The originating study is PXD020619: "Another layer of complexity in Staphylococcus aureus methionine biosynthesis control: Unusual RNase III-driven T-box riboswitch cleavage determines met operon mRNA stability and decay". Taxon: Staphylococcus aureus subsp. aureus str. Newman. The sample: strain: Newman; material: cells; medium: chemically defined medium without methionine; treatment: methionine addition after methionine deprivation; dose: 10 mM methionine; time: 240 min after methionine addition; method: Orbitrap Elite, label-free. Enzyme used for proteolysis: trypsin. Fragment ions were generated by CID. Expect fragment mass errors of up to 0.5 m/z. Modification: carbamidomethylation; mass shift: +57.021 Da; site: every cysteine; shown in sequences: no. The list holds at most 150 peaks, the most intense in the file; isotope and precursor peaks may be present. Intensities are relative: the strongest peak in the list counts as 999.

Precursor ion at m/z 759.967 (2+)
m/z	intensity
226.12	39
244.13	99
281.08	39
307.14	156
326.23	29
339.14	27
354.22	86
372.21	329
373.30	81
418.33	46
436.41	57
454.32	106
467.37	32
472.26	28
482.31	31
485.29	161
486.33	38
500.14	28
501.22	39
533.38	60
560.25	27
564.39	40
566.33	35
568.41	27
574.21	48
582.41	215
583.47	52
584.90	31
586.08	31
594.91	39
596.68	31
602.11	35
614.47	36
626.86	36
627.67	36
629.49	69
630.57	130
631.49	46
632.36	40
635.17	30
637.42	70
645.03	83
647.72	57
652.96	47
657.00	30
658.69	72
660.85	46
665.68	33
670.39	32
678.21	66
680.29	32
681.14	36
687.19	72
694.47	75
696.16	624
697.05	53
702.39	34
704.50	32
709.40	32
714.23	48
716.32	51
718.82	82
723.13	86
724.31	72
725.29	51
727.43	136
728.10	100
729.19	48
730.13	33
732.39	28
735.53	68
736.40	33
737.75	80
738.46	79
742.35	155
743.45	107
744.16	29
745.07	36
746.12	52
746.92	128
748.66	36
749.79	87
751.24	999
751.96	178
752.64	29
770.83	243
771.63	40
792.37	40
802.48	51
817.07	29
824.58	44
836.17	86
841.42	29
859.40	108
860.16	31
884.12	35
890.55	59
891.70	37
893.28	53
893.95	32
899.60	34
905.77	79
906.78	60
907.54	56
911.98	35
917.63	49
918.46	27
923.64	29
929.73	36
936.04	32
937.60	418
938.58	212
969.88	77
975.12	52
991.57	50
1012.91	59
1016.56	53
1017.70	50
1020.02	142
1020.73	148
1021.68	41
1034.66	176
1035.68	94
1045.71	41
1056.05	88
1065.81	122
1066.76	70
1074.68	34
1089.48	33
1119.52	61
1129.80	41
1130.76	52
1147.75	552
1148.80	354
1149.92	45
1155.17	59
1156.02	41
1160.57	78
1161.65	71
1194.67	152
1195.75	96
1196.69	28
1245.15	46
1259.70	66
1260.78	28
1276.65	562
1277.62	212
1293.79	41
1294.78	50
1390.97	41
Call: KPVEKPLLEIPAGK
Est. probability: 99%
Modifications: none; Molecular formula: C71H123N17O19; Theoretical neutral mass: 1517.9181 Da; Explained intensity: 43%; Cleavages seen: 9 of 13; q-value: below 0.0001; Source protein: ADP-ribose pyrophosphatase (NWMN_1407, A0A0H3K893); Location: 64-77; Measured neutral mass: 1517.919 Da; Residues whose order the peaks leave open: P6-L7, P11-K14
Peaks accounted for: parent-H2O^2 (751.24); y13^2 (696.16); b10 (1147.75); y9 (937.60); b10 iso1 (1148.80); y4 (372.21); b5 (582.41); y9 iso1 (938.58); b9 (1034.66); y5 (485.29); b3-H2O (307.14); y11 (1194.67); y7 (727.43); y10 (1065.81); b4 (454.32); y11 iso1 (1195.75); b9 iso1 (1035.68); y4-H2O (354.22); y4 iso1 (373.30); y10 iso1 (1066.76); b10-NH3 (1130.76); b5 iso1 (583.47); y12 (1293.79); b10-H2O (1129.80); b5-H2O (564.39); b2 (226.12); y5 iso1 (486.33); y6 (614.47); y7-H2O (709.40)